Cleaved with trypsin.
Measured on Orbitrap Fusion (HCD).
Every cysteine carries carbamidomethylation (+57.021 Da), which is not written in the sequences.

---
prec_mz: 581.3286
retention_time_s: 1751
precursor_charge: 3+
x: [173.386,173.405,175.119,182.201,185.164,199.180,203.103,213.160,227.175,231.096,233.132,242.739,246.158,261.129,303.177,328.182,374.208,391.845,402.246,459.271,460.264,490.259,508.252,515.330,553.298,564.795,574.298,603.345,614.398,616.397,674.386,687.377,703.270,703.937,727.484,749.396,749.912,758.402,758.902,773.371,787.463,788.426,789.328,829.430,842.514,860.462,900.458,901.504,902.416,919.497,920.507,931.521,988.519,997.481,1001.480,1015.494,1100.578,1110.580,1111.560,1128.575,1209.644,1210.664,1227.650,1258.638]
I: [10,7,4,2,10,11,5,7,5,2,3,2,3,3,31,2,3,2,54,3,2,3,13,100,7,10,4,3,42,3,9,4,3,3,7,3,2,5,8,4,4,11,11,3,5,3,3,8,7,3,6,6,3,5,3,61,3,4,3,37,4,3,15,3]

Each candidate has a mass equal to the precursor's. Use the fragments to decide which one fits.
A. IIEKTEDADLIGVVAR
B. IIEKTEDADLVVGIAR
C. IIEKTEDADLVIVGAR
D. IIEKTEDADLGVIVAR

Candidate C. Matching b and y ions: 13 for A, 15 for B, 17 for C and 13 for D.

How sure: confident, 99%
Interpreted peaks: 175.119: y1, 246.158: y2, 303.177: y3, 402.246: y4, 515.330: y5, 614.398: y6, 727.484: y7, 842.514: y8, 758.402: y14(2+), 227.175: b2, 829.430: b7, 900.458: b8, 1015.494: b9, 508.252: b9(2+), 1128.575: b10, 564.795: b10(2+), 1227.650: b11, 749.396: y14-18(2+), 997.481: b9-18, 1110.580: b10-18, 1111.560: b10-17, 1209.644: b11-18, 199.180: a2, 1100.578: a10, 185.164: internal LV-28, 203.103: internal TE-28, 213.160: internal LV, 231.096: internal TE, 758.902: y14(2+) isotope